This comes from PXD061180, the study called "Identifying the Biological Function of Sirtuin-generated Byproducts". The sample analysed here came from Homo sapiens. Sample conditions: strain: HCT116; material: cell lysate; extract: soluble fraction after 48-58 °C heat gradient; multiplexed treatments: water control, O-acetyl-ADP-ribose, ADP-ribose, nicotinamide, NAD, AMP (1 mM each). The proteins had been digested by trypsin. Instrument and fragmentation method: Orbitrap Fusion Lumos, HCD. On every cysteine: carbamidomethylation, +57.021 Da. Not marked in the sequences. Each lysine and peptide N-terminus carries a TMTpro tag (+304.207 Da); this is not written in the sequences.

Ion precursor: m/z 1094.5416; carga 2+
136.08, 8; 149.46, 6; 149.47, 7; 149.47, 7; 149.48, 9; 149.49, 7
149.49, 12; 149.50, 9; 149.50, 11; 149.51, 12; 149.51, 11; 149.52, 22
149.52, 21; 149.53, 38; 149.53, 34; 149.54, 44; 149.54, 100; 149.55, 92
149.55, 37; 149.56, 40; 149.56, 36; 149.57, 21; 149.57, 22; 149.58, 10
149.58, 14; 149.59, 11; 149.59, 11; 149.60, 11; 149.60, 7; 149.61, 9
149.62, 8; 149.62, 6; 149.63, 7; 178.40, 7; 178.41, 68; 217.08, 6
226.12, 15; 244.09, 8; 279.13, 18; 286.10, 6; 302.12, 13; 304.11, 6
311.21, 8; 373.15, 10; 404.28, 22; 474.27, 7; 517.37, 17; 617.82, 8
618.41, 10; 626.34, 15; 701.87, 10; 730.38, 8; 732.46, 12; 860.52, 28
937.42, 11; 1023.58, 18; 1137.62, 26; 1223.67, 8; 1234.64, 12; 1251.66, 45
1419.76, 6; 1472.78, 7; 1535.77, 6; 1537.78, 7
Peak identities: y9 = 937.42 | b1 +V = 404.28 | b2 +I = 517.37 | b3 +T = 618.41 | b4 +N = 732.46 | b5 +Q = 860.52 | b6 +Y = 1023.58 | b7 +N = 1137.62 | b8 +N = 1251.66 | b10 +PA = 1419.76 | y2-H2O = 244.09 | b8-NH3 = 1234.64 | a8 = 1223.67 | immonium Y = 136.08
Suggested sequence: VITNQYNNPAGLYSSEN, almost certain, 99%
PTMs: only the fixed ones | Share of listed intensity explained: 20% | Bonds covered: 9 of 16 | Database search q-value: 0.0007 | Protein's organism: Homo sapiens | Observed mass: 2187.069 Da | Termini: one end was not made by the enzyme | Order taken from the database: P9-A10, G11-N17